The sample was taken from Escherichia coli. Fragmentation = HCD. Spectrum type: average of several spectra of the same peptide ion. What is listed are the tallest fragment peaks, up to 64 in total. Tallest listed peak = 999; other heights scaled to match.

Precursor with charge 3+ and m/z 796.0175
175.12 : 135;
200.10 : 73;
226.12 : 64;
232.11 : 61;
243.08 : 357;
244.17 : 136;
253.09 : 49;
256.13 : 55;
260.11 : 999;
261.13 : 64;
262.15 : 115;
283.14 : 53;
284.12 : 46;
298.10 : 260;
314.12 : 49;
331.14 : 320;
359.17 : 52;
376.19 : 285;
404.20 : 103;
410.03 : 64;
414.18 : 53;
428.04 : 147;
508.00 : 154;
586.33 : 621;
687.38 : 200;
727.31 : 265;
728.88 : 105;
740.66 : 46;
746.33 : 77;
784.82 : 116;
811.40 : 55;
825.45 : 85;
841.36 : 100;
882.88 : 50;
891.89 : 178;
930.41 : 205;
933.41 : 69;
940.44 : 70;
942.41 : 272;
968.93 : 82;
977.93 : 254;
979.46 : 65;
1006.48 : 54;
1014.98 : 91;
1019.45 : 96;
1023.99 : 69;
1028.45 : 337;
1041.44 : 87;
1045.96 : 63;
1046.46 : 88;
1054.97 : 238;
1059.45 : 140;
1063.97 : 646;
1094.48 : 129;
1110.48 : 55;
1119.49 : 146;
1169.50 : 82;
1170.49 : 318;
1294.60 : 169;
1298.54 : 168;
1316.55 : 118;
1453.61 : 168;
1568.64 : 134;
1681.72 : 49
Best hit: MQATATTLDHEQEY(ph)TPINSR (99%)
Elemental formula: C96H153N28O39PS; Calculated monoisotopic mass: 2385.0308 Da; Intensity explained: 76%; Cleavages seen: 16 of 19; From protein: Inner membrane metabolite transport protein YhjE (yhjE, P37643); Residues: 1-20; Organism: Escherichia coli
Fragment matches: 175.12 y1+, 200.10 int(QA), 232.11 a2+, 243.08 b2-NH3+, 253.09 int(DH), 260.11 b2+, 262.15 y2+, 314.12 b3-NH3+, 331.14 b3+, 359.17 y3-NH3+, 376.19 y3+, 414.18 b4-H2O+, 586.33 y5+, 687.38 y6+, 727.31 y11++, 784.82 y12++, 841.36 y13++, 882.88 y14-H2O++, 891.89 y14++, 930.41 y7+, 942.41 y15++, 968.93 y16-H2O++, 977.93 y16++, 1019.45 y17-H2O++, 1028.45 y17++, 1041.44 y8-H2O+, 1054.97 y18-H2O++, 1059.45 y8+, 1063.97 y18++, 1119.49 y19-NH3++, 1169.50 y9-H2O+, 1170.49 y9-NH3+, 1298.54 y10-H2O+, 1316.55 y10+, 1453.61 y11+, 1568.64 y12+, 1681.72 y13+